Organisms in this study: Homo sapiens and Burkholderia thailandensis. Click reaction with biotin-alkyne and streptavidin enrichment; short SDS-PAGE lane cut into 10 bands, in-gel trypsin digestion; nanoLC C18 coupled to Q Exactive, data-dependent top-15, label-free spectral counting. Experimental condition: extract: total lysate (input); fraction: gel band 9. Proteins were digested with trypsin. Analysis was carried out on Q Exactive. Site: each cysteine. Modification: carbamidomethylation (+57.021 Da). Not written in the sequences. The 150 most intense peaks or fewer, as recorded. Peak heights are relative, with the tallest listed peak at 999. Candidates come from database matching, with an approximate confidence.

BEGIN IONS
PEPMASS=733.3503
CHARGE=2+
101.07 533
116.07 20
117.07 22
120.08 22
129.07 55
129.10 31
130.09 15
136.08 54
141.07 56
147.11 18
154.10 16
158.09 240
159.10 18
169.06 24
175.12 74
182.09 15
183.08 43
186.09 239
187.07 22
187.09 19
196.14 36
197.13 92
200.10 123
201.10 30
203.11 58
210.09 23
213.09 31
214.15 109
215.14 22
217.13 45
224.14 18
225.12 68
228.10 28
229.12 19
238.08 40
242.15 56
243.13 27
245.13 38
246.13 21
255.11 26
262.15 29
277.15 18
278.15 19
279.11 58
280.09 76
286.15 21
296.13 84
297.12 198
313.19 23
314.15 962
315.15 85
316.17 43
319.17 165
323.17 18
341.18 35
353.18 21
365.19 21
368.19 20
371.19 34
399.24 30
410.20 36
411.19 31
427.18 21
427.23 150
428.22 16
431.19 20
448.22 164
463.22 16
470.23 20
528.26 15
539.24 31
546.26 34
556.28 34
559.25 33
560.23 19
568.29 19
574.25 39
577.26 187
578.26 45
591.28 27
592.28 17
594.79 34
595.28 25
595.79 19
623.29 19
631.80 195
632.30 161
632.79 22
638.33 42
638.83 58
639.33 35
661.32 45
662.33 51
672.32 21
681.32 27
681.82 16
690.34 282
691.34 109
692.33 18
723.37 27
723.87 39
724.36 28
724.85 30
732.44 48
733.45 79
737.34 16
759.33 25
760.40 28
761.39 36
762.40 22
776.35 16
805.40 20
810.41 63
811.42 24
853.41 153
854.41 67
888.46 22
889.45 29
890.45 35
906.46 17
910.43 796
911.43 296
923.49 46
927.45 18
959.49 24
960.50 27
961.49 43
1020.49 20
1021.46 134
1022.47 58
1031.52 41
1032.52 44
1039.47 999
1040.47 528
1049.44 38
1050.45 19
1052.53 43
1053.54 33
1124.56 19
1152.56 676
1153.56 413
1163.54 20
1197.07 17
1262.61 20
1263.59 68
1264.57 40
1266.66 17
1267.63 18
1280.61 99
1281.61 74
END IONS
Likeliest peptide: NAQIEGYLEEGSR
Confidence in the match: 99%
Lower-ranked matches: n/a
Modified residues: none | Elemental formula: C61H96N18O24 | Matched intensity: 77% | Bonds covered: 11 of 12 | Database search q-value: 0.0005 | Precursor neutral mass: 1464.686 Da | Order not shown by the fragments: N1-A2
Peak assignments: {"101.07": "Imm-Q", "136.08": "Imm-Y", "158.09": "a2", "159.10": "a2 M+1", "169.06": "b2-NH3", "175.12": "y1", "186.09": "b2", "187.07": "EG internal", "187.09": "b2 M+1", "200.10": "AQ internal", "201.10": "AQ internal M+1", "214.15": "QI-CO internal", "215.14": "IE-CO internal", "225.12": "IE-H2O internal", "242.15": "QI internal", "243.13": "IE internal", "245.13": "y2-NH3", "262.15": "y2", "277.15": "YL internal", "286.15": "a3", "296.13": "b3-H2O", "297.12": "b3-NH3", "313.19": "AQI internal", "314.15": "b3", "315.15": "b3 M+1", "319.17": "y3", "353.18": "QIE-H2O internal", "371.19": "QIE internal", "399.24": "a4", "410.20": "b4-NH3", "427.23": "b4", "431.19": "y4-NH3", "448.22": "y4", "463.22": "IEGY internal", "539.24": "b5-NH3", "556.28": "b5", "559.25": "y5-H2O", "560.23": "y5-NH3", "577.26": "y5", "578.26": "y5 M+1", "631.80": "y11-H2O++", "632.30": "y11-H2O++ M+1", "690.34": "y6", "691.34": "y6 M+1", "759.33": "b7-NH3", "776.35": "b7", "853.41": "y7", "854.41": "y7 M+1", "889.45": "b8", "910.43": "y8", "911.43": "y8 M+1", "1021.46": "y9-H2O", "1022.47": "y9-H2O M+1", "1039.47": "y9", "1040.47": "y9 M+1", "1152.56": "y10", "1153.56": "y10 M+1", "1262.61": "y11-H2O", "1263.59": "y11-NH3", "1280.61": "y11", "1281.61": "y11 M+1"}